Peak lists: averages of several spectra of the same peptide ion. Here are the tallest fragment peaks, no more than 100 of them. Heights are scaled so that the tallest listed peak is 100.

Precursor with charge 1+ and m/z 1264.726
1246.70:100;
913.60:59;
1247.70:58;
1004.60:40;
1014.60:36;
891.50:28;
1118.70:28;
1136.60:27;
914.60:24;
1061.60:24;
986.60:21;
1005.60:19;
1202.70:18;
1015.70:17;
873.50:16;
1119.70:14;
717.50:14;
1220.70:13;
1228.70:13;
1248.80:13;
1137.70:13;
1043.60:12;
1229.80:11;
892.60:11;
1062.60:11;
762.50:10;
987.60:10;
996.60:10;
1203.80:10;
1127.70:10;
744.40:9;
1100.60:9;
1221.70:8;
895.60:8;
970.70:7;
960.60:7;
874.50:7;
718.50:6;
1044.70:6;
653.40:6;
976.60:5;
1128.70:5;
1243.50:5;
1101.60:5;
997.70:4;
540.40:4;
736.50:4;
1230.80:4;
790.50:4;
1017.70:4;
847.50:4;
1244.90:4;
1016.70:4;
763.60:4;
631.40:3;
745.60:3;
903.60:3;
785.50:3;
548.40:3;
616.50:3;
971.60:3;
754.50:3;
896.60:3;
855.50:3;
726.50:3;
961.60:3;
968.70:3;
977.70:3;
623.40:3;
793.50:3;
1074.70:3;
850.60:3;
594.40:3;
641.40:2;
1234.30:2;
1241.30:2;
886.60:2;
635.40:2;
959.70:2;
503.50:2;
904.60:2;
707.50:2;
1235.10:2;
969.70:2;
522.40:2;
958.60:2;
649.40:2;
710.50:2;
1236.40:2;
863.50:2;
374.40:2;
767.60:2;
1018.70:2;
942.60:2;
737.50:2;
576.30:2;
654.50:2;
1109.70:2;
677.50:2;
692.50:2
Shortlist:
* HLTPVTLELGGK - 99%
PTMs: none | Molecular formula: C57H97N15O17 | Bonds covered: 9 of 11 | Order taken from the database: P4-V5, T6-L7
Labelled peaks:
* 1246.70 = p-H2O
* 913.60 = y9
* 1004.60 = b9
* 1014.60 = y10
* 891.50 = b8
* 1118.70 = b11
* 914.60 = y9 13C
* 1061.60 = b10
* 986.60 = b9-H2O
* 1005.60 = b9 13C
* 1015.70 = y10 13C
* 873.50 = b8-H2O
* 1119.70 = b11 13C
* 717.50 = y7
* 1043.60 = b10-H2O
* 892.60 = b8 13C
* 1062.60 = b10 13C
* 762.50 = b7
* 987.60 = b9-H2O 13C
* 996.60 = y10-H2O
* 1127.70 = y11
* 744.40 = b7-H2O
* 1100.60 = b11-H2O
* 874.50 = b8-H2O 13C
* 718.50 = y7 13C
* 1044.70 = b10-H2O 13C
* 1128.70 = y11 13C
* 1101.60 = b11-H2O 13C
* 997.70 = y10-H2O 13C
* 763.60 = b7 13C
* 745.60 = b7-H2O 13C

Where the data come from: Species of origin: Rattus norvegicus. Fragmentation method: CID. The fragment scans are low resolution (about ±0.5 m/z).